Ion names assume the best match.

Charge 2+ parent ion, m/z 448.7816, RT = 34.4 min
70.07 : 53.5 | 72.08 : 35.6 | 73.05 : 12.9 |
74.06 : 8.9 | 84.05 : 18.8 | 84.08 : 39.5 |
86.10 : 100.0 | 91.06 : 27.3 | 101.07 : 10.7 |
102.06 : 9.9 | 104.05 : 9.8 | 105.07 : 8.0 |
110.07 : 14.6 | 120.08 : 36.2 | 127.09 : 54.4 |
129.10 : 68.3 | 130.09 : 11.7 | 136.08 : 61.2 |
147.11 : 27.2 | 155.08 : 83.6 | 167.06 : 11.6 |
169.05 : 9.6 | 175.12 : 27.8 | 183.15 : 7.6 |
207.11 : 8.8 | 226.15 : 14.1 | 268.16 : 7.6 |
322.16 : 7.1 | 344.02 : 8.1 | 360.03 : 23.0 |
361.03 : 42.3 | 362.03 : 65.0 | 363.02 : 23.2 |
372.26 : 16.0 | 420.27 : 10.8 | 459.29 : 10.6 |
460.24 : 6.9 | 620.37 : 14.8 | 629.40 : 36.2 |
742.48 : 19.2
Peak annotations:
y1	147.11
y3	372.26
y4	459.29
y6	629.40
y7	742.48
y8++	420.27
b2	155.08
b3	268.16
y1-H2O	129.10
y1-NH3	130.09
a2	127.09
internal-PK	226.15
imm. P	70.07
imm. K-NH3	84.08
imm. L/I	86.10
Proposed peptides:
1) GPLGLSPKK [secure, 99%]
Mods: none
Elemental formula: C41H73N11O11
Theoretical neutral mass: 895.5491 Da
Precursor mass error: -0.5 ppm
Bond coverage: 6 of 8
Protein match: Large ribosomal subunit protein uL11 (RPL12, P30050)
Measured neutral mass: 895.549 Da
Cleavage: one end was not made by the enzyme
Order not shown by the fragments: G4-L5, P7-K8

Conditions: Sample from Homo sapiens. Recorded for this sample: strain: HEK293; material: cell lysate; extract: GFP-Trap affinity pull-down. The protein sample was treated with trypsin for digestion. Run on Q Exactive HF-X, fragmented with HCD.